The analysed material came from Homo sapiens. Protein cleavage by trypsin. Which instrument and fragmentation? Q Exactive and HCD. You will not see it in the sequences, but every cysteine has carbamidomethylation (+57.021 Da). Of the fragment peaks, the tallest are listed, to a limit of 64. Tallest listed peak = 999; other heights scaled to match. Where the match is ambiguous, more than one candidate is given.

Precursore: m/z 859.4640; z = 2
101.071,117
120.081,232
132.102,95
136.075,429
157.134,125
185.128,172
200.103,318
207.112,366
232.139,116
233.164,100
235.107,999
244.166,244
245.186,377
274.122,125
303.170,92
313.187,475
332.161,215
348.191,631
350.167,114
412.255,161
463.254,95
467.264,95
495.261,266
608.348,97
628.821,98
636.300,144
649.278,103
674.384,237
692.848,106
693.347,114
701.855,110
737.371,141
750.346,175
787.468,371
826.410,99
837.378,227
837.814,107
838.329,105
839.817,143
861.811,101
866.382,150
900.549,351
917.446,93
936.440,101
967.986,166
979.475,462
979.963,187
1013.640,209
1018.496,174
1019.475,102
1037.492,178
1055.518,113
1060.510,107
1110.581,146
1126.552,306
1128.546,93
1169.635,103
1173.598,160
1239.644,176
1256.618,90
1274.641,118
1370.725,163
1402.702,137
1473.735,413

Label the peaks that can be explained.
{"y(1)": 132.102, "y(2)": 245.186, "y(10)": 1110.581, "y(12)": 1370.725, "b(2)": 235.107, "b(3)": 348.191, "b(4)": 495.261, "b(5)": 608.348, "b(9)": 1060.510, "b(10)": 1173.598, "b(11)": 1274.641, "b(12)": 1402.702, "b(12)^2+": 701.855, "b(13)": 1473.735, "b(13)^2+": 737.371, "b(11)-H2O": 1256.618, "b(11)-H2O^2+": 628.821, "b(12)-H2O^2+": 692.848, "b(12)-NH3^2+": 693.347, "a(2)": 207.112, "a(4)": 467.264, "internal AL-CO": 157.134, "internal AL": 185.128, "internal QA": 200.103, "internal QAL": 313.187, "Q immonium": 101.071, "F immonium": 120.081, "Y immonium": 136.075}

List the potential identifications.
AYIFIDEAHITQALI 99%

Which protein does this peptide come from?
Alpha-2-macroglobulin (A2M, P01023), residues 1054 to 1068.

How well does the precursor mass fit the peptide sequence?
The m/z calculates to 859.4616, so the error is +2.8 ppm.

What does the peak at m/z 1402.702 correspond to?
m/z 1402.702 is due to b(12), that is, the first 12 residues (AYIFIDEAHITQ), charge 1+.

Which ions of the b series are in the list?
b2, b3, b4, b5, b9, b10, b11, b12 and b13.